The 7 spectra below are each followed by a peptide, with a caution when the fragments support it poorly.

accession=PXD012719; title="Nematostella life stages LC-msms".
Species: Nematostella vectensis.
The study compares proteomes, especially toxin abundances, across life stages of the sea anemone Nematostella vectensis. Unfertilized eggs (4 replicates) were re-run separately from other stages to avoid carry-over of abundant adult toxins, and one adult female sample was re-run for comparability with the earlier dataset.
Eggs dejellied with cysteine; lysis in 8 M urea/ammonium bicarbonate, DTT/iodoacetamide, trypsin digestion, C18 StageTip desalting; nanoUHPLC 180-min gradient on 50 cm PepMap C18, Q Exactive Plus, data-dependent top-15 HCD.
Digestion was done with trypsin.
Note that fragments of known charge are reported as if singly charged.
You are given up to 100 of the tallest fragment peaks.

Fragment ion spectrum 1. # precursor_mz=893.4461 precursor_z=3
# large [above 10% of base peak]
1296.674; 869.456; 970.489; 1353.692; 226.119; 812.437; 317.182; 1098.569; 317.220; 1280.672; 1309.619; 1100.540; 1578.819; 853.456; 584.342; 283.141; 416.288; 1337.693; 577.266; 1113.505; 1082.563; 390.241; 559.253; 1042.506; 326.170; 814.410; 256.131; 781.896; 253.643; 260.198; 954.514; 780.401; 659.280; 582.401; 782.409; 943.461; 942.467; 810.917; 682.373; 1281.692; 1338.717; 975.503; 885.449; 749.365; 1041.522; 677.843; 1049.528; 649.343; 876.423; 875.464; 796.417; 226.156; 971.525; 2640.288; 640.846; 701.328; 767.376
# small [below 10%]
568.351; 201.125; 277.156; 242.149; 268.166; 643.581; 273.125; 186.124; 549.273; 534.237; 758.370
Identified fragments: y6 568.351, y8 +PM[Oxidation] 812.437, y9 +G 869.456, y12 +GAT 1098.569, y14 +PT 1296.674, y15 +G 1353.692, y17 +PQ 1578.819, b3 +GSQ 273.125, b8 701.328, b9 +I 814.410, b11 +GA 942.467, b13 +TG 1100.540, y2-18 226.156, b18-18(2+) 781.896, internal-GAI 242.149, internal-TGP 256.131, internal-GPI 268.166, internal-GPQ 283.141
Plausible peptides:
#1 GSQGDKGAIGATGPQGPTGATGPM[Oxidation]GPIGPK - 0.75
#2 GSQGDKGAIGATGPQGPTGATGPMGPIGP[Oxidation]K - 0.10
The fragments leave the site open.

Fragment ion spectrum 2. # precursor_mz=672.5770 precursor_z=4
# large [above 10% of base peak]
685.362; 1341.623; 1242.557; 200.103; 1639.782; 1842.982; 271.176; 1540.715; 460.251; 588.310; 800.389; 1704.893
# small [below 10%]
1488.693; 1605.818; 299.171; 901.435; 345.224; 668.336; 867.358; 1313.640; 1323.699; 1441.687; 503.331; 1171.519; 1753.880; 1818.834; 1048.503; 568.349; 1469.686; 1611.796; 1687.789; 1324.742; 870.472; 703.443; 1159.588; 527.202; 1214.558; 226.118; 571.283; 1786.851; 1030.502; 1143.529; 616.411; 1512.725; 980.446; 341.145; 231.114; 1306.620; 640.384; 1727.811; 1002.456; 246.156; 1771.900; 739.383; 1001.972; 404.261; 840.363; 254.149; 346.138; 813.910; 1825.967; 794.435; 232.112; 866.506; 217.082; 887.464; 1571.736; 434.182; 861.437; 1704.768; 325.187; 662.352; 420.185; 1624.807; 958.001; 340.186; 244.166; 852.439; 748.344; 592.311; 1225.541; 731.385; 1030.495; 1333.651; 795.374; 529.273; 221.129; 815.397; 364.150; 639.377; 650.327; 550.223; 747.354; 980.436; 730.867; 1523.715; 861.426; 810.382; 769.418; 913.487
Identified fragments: y2 +AR 246.156, y3 +V 345.224, y4 +D 460.251, y5 +Q 588.310, y6 +P 685.362, y7 +D 800.389, y8 +T 901.435, y9 +F 1048.503, b3 +GAA 200.103, b4 +V 299.171, b12 1306.620, b13 +Y 1469.686, b14 +A 1540.715, b15 +V 1639.782, b16 +F 1786.851, b18(2+) +TD 1001.972, y5-17 571.283, y6-17 668.336, y9-18 1030.495, a4 271.176, a13 1441.687, a14 1512.725, a15 1611.796, internal-TD 217.082, internal-PQ 226.118, internal-PLE 340.186, internal-DPQ 341.145, internal-FTD-18 346.138, internal-FTD 364.150
Plausible peptides:
#1 GAAVPLEKHENC[Carbamidomethyl]YAVFTDPQDVAR - 0.99

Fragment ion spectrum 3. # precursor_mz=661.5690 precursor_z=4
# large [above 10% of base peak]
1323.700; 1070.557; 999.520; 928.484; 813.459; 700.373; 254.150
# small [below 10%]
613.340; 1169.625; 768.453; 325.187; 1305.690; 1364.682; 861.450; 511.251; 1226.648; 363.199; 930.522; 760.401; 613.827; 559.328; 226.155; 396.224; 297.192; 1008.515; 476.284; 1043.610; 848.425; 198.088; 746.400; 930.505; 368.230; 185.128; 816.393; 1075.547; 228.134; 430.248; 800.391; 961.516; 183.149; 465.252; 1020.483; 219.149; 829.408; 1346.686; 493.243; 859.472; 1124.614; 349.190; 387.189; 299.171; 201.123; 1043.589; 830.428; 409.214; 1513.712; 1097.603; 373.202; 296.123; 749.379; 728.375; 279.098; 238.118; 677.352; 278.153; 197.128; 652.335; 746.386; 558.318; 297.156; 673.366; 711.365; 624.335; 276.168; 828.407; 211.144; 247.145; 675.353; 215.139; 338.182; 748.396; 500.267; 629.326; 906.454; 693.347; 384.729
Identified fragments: y2 +MK 278.153, y3 +A 349.190, y5 +PI 559.328, y6 +N 673.366, y7 +S 760.401, y8 +T 861.450, y9 +F 1008.515, y13 1364.682, b2 +AI 185.128, b3 +N 299.171, b4 +P 396.224, b8 816.393, b10 +FG 1020.483, y13-18 1346.686, a4 368.230
Plausible peptides:
#1 AINPESGFFGVC[Carbamidomethyl]PGTTFTSNPIAMK - 0.90

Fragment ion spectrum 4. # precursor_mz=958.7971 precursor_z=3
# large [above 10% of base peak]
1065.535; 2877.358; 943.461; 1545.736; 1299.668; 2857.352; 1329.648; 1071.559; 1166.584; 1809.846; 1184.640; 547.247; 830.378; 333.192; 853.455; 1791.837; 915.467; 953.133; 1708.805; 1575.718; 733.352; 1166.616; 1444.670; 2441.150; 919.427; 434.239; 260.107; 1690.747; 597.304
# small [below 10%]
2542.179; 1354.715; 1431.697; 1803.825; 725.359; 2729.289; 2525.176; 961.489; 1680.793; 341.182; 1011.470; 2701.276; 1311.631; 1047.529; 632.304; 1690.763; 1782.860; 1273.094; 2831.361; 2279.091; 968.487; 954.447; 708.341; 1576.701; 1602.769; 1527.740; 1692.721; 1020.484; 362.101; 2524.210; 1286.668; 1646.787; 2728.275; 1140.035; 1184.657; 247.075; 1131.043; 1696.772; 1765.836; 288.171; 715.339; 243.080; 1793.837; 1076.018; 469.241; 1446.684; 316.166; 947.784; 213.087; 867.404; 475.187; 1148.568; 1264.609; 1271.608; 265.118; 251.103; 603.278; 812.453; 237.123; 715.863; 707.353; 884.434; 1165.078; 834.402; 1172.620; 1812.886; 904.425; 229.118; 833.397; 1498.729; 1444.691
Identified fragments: y2 +WK 333.192, y3 +T 434.239, y4 +Y 597.304, y5 +Q 725.359, y6 +K 853.455, y7 +D 968.487, y8 +P 1065.535, y9 +T 1166.584, y10 +Y 1329.648, y11 +D 1444.670, y12 +M 1575.718, y13 +D 1690.747, y14 +I 1803.825, b2 +MQ 260.107, b4 +MR 547.247, b6 +PW 830.378, b7 +L 943.461, b8 +K 1071.559, b9 +I 1184.640, b10 +D 1299.668, b11(2+) +M 715.863, b12 +D 1545.736, b13 +Y 1708.805, b14 +T 1809.846, b16(2+) +PD 1011.470, b19 +KQY 2441.150, b20 +T 2542.179, b20(2+) 1271.608, b21 +W 2728.275, y2-17 316.166, y5-18 707.353, y5-17 708.341, y8-18 1047.529, y9-18 1148.568, y10-18 1311.631, b2-17 243.080, b4-18(2+) 265.118, b12-18 1527.740, b14-18 1791.837, b18-17(2+) 1131.043, b20-18 2524.210, b20-17 2525.176, a7 915.467, precursor-17(3+) 953.133, internal-PD 213.087, internal-ID 229.118, internal-DM 247.075, internal-PDK 341.182, internal-DMD 362.101, internal-PDKQ 469.241, internal-IDMD 475.187, internal-PDKQY 632.304, internal-PDKQYT 733.352, b21 iso1 2729.289
Plausible peptides:
#1 MQMRPWLKIDMDYTPDKQYTWK - 0.99

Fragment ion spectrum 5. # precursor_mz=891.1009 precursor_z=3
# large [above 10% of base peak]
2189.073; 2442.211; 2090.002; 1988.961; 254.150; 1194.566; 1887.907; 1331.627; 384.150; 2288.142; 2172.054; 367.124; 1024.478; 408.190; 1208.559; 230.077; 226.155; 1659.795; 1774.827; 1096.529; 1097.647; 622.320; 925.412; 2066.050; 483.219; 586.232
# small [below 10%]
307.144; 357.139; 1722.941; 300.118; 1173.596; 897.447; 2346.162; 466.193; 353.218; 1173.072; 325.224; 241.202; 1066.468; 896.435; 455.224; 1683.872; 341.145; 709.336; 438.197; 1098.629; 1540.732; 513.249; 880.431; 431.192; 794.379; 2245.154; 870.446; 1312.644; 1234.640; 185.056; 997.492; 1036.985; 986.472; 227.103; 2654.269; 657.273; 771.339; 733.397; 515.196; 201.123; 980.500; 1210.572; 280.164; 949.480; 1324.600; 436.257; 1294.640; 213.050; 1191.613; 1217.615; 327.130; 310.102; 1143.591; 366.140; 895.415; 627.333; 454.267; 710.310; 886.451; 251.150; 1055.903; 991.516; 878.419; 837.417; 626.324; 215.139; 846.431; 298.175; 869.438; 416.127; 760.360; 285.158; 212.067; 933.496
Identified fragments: y2 +C[Carbamidomethyl]K 307.144, y3 +T 408.190, y5 +TI 622.320, y7 +GD 794.379, y8 +T 895.415, y11 +GLE 1194.566, y12 +H 1331.627, y15 +NTL 1659.795, y16 +D 1774.827, y17 +L 1887.907, y18 +T 1988.961, y19 +T 2090.002, y20 +V 2189.073, y21 +V 2288.142, y22(2+) +G 1173.072, y23 +P 2442.211, b2 +DN 230.077, b3 +P 327.130, b4 +G 384.150, b5 +V 483.219, y18-17(2+) 986.472, y19-17(2+) 1036.985, y20-17 2172.054, b2-18 212.067, b2-17 213.050, b3-17 310.102, b4-18 366.140, b4-17 367.124, b5-17 466.193, b9-17 880.431, a5 455.224, internal-VT 201.123, internal-TL 215.139, internal-LH 251.150, internal-PGV 254.150, internal-PGVV 353.218, internal-PGVVT 454.267
Plausible peptides:
#1 DNPGVVTTLDNTLHGLETGDTITC[Carbamidomethyl]K - 0.98

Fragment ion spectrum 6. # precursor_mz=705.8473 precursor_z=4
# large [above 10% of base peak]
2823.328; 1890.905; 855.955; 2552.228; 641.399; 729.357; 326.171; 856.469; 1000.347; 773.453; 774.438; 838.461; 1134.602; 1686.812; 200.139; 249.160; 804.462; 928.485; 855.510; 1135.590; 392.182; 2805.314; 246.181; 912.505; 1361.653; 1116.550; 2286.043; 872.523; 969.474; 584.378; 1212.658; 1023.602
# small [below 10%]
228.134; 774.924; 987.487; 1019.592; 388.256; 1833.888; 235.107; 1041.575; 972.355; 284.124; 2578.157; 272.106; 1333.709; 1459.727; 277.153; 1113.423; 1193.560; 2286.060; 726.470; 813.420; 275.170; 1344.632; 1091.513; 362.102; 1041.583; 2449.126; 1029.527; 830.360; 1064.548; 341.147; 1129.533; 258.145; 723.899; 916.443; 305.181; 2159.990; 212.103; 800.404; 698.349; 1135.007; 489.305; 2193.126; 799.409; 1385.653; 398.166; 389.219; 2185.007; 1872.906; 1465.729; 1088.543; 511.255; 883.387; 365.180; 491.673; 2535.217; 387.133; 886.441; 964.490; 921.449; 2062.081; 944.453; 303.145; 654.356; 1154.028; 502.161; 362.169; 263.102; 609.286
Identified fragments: y2 +QK 275.170, y3 +L 388.256, y5 +PV 584.378, y6 +G 641.399, y7 +Y 804.462, y8 +C[Carbamidomethyl] 964.490, y10 +DN 1193.560, y12 +PA 1361.653, y15 +PLD 1686.812, y16 +F 1833.888, b3 +AGV 228.134, b8 799.409, b9 +S 886.441, b10 +T 987.487, b14 1459.727, y2-17 258.145, y12-17 1344.632, b10-18 969.474, b11-18 1116.550, a3 200.139
Plausible peptides:
#1 AGVISSHFSTFPLDPADNC[Carbamidomethyl]YGPVLQK - 0.99

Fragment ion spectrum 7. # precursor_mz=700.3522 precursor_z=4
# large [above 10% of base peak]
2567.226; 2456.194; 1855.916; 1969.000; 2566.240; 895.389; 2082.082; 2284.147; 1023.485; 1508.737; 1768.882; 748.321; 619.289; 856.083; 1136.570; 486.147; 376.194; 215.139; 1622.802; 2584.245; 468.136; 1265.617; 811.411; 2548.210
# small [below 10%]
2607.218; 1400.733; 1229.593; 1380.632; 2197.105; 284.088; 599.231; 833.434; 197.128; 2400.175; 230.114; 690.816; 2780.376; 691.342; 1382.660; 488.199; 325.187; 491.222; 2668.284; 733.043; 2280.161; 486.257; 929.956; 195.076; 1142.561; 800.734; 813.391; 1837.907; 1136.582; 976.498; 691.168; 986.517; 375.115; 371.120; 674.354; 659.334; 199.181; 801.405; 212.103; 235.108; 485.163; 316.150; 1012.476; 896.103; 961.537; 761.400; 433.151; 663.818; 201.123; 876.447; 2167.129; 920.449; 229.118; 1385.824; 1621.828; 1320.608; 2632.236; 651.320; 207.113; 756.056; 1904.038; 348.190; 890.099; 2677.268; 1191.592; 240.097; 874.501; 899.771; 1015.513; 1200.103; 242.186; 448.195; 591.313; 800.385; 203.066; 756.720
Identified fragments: y3 +NSR 376.194, y4 +D 491.222, y6 +EQ 748.321, y7 +F 895.389, y7(2+) 448.195, y8 +K 1023.485, y9 +I 1136.570, y10 +E 1265.617, y11 +D 1380.632, y11(2+) 690.816, y12 +K 1508.737, y13 +L 1621.828, y13(2+) 811.411, y14 +F 1768.882, y15 +S 1855.916, y16 +L 1969.000, y17 +L 2082.082, y18 +D 2197.105, y18(3+) 733.043, y19 +S 2284.147, y19(2+) 1142.561, y20(2+) +D 1200.103, y20(3+) 800.385, y21 +G 2456.194, y22 +Q 2584.245, b2 +LT 215.139, y15-18 1837.907, y16-17(2+) 976.498, y20-17(2+) 1191.592, y22-18 2566.240, y22-17 2567.226, y23-17 2668.284, b2-18 197.128, b3-18 325.187, b13-18 1400.733, b23-17 2607.218, internal-LS 201.123, internal-DS 203.066, internal-SF-28 207.113, internal-TQ-18 212.103, internal-DL 229.118, internal-TQ 230.114, internal-SF 235.108, internal-LK 242.186, internal-SDL 316.150, internal-LSF 348.190, internal-GDSD 375.115, internal-LKDE 486.257
Plausible peptides:
#1 LTQGDSDLLSFLKDEIKFEQDNSR - 0.99